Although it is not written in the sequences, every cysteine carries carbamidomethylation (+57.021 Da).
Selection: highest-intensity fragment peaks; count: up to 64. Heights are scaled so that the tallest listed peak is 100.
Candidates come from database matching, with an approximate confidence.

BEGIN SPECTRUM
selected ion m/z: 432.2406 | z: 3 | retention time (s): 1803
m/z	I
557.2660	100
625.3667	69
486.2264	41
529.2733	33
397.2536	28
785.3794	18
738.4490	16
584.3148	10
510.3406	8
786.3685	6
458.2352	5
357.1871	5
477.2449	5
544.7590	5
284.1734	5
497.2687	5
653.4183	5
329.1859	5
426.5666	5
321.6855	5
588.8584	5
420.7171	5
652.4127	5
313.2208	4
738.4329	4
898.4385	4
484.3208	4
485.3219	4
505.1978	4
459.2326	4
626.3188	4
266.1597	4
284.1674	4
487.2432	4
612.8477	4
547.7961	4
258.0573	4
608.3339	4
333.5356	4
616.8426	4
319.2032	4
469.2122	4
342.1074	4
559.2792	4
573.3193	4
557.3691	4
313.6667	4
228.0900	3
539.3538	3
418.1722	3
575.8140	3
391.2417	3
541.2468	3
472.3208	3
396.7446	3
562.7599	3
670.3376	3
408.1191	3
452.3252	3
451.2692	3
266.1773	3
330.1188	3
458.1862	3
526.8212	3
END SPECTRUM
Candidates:
#1 AREEAIDLLHK (confidence 0.99)
PTMs: none; Molecular formula: C56H95N17O18; Precursor mass error: -3.2 ppm; Cleavages seen: 7 of 10; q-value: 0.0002; Protein's organism: Candidatus Lokiarchaeum
Marked peaks:
y_2 284.1734
y_3 397.2536
y_4 510.3406
y_5 625.3667
y_6 738.4490
b_3 357.1871
b_4 486.2264
b_5 557.2660
b_7 785.3794
y_2-H2O 266.1597
y_5-NH3 608.3339
b_4-NH3 469.2122
b_9-H2O++ 497.2687
a_4 458.2352
a_5 529.2733
prec-NH3+++ 426.5666

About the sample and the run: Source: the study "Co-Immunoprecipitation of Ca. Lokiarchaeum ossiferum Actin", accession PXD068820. Origin (species): Candidatus Lokiarchaeum ossiferum. The sample: material: formaldehyde-crosslinked cell lysate; treatment: IgG beads (control); extract: immunoprecipitation, on-bead digest. Digested with trypsin. Measured on timsTOF HT.